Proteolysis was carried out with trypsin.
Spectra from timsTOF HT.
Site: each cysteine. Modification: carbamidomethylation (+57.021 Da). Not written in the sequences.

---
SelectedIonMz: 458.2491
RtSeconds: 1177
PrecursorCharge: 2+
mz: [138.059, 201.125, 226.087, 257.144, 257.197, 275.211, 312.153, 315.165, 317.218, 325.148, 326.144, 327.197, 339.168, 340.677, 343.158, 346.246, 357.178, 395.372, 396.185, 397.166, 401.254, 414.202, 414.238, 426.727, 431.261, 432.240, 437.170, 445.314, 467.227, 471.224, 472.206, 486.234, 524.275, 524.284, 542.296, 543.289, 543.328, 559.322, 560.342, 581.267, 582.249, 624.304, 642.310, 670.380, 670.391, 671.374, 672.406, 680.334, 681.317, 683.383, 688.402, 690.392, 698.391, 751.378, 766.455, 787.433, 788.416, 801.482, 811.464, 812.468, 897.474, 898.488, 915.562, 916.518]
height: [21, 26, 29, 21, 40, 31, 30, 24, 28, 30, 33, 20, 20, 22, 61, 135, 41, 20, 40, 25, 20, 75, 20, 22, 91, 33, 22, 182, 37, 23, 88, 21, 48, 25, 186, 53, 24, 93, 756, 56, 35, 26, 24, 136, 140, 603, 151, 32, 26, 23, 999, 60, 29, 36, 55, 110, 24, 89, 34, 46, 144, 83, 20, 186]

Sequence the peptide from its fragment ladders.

The precursor has m/z 458.2491 and charge 2+, which gives a neutral mass of 914.484 Da.

For the y series, read from the C-terminus and start from water plus a proton (19.018):
y? 317.218: +298.200 = a gap (residues unknown)
y? 431.261: +114.043 = N
y? 559.322: +128.061 = Q
y? 672.406: +113.084 = L/I
y? 787.433: +115.027 = D
From the final y ion to the full peptide (MH+): 128.06 = Q

That gives QDLQN<298.200>; these steps do not settle the rest. Read L as L or I.

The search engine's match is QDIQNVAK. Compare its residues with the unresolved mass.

The gap of 298.200 is VAK, calculated 298.200.
Calculated mass 914.482 Da; observed 914.484 Da.

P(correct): 99%
Fragment matches: 542.296 = y5-NH3; 672.406 = y6; 787.433 = y7; 559.322 = y5; 431.261 = y4; 581.267 = b5-H2O; 357.178 = b3; 467.227 = b4-H2O; 751.378 = b7-H2O; 582.249 = b5-NH3; 680.334 = b6-H2O; 317.218 = y3; 201.125 = y2-NH3; 681.317 = b6-NH3; 339.168 = b3-H2O; 414.238 = y4-NH3